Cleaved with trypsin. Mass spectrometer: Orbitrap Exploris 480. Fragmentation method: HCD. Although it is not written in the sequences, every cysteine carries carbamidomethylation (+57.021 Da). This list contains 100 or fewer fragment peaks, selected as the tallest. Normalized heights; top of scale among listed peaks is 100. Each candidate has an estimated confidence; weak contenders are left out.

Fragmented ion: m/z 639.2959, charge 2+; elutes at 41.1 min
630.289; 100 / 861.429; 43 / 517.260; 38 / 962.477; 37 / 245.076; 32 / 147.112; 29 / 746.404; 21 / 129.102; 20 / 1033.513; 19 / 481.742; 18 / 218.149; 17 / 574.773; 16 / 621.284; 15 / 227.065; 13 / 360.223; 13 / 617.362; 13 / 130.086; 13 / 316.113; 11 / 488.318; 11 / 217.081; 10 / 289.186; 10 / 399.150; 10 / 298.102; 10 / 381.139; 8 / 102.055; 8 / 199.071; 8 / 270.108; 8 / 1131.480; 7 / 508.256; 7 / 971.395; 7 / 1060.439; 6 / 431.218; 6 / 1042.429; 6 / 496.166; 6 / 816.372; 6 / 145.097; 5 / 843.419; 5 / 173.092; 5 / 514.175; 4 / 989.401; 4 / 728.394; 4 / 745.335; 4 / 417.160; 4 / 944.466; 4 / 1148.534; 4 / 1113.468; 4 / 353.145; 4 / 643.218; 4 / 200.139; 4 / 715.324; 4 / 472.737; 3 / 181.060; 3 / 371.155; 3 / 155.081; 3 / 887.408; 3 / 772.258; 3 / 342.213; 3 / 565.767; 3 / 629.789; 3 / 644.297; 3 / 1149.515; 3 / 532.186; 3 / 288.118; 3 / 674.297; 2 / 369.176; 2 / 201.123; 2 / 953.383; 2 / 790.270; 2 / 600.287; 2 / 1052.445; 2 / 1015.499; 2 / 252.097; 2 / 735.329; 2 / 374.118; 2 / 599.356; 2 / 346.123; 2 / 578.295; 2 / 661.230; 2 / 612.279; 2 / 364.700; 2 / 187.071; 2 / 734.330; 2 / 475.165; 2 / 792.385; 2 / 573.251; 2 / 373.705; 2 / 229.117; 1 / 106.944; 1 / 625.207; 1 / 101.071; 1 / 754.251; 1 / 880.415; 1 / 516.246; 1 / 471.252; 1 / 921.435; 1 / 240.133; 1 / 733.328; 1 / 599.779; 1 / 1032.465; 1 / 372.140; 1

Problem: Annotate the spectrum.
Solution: {"y1 +K": 147.112, "y2 +A": 218.149, "y3 +A": 289.186, "y4 +A": 360.223, "y5 +K": 488.318, "y6 +E": 617.362, "y7 +E": 746.404, "y7²⁺": 373.705, "y8 +D": 861.429, "y8²⁺": 431.218, "y9 +T": 962.477, "y9²⁺": 481.742, "y10 +A": 1033.513, "y10²⁺": 517.260, "y11 +D": 1148.534, "y11²⁺": 574.773, "b2 +ED": 245.076, "b3 +A": 316.113, "b4 +T": 417.160, "b5 +D": 532.186, "b6 +E": 661.230, "b7 +E": 790.270, "b9 +KA": 989.401, "b10 +A": 1060.439, "b11 +A": 1131.480, "y1-H2O": 129.102, "y1-NH3": 130.086, "y2-H2O": 200.139, "y2-NH3": 201.123, "y4-H2O": 342.213, "y7-H2O": 728.394, "y7-H2O²⁺": 364.700, "y8-H2O": 843.419, "y9-H2O": 944.466, "y9-H2O²⁺": 472.737, "y10-H2O": 1015.499, "y10-H2O²⁺": 508.256, "y11-H2O²⁺": 565.767, "b2-H2O": 227.065, "b3-H2O": 298.102, "b4-H2O": 399.150, "b5-H2O": 514.175, "b6-H2O": 643.218, "b7-H2O": 772.258, "b9-H2O": 971.395, "b10-H2O": 1042.429, "b11-H2O": 1113.468, "a1": 102.055, "a2": 217.081, "a3": 288.118, "parent-H2O²⁺": 630.289, "int. AT-CO": 145.097, "int. AT-H2O": 155.081, "int. AT": 173.092, "int. DA": 187.071, "int. TDE": 346.123, "int. DEE": 374.118, "int. TDEE": 475.165}

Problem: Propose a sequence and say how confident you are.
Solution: EDATDEEKAAAK
Conf.: 99%

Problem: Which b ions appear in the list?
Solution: b2, b3, b4, b5, b6, b7, b9, b10 and b11.

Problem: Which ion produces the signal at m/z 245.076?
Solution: The signal at m/z 245.076 is annotated b2: the first 2 residues (ED), charge 1+.

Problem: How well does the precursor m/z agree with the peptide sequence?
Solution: Theoretical m/z = 639.2964, thus error = -0.8 ppm.